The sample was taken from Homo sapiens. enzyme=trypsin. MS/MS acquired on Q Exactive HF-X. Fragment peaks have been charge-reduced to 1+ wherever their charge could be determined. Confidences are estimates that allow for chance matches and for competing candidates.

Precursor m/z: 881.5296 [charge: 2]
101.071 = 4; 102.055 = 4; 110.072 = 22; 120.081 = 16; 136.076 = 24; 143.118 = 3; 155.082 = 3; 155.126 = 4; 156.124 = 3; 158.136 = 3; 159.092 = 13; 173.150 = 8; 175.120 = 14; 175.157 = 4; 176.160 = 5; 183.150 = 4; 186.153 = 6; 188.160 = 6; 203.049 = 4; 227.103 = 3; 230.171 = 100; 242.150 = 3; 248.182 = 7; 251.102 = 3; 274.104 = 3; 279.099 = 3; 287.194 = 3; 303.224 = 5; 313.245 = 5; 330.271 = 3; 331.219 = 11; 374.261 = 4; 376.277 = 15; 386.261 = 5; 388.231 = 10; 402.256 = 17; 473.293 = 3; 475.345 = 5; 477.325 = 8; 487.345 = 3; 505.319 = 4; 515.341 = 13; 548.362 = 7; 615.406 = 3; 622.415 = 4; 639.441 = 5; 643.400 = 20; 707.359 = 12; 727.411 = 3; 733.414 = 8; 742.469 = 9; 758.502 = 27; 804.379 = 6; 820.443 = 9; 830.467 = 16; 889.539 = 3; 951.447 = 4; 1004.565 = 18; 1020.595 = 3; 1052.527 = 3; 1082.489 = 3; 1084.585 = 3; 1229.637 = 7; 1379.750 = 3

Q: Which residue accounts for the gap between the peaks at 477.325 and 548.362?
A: The gap is 71.037, which matches alanine (A), residue mass 71.037.

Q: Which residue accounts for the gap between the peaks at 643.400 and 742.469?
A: The gap amounts to 99.069; the matching residue is valine (V) at residue mass 99.068.

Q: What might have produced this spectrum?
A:
  [TMT6plex]-TALQVFDPLAK[TMT6plex]T	0.99

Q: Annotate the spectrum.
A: Q immonium at 101.071, y_1-H2O at 102.055, F immonium at 120.081, whole tag at 230.171, a_1 at 303.224, b_1 at 331.219, a_2 at 374.261, b_2 at 402.256, y_2 at 477.325, a_3 at 487.345, b_3 at 515.341, y_3 at 548.362, a_4 at 615.406, int. PLAK[TMT6plex] at 639.441, b_4 at 643.400, b_5 at 742.469, y_5 at 758.502, b_6 at 889.539, b_7 at 1004.565, y_7 at 1020.595, b_8-NH3 at 1084.585

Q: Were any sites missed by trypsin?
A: 1 left uncut: after K11.

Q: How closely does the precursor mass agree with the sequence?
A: Theoretical m/z 881.5294; mass error +0.2 ppm.

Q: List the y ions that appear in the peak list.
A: y2, y3, y5 and y7.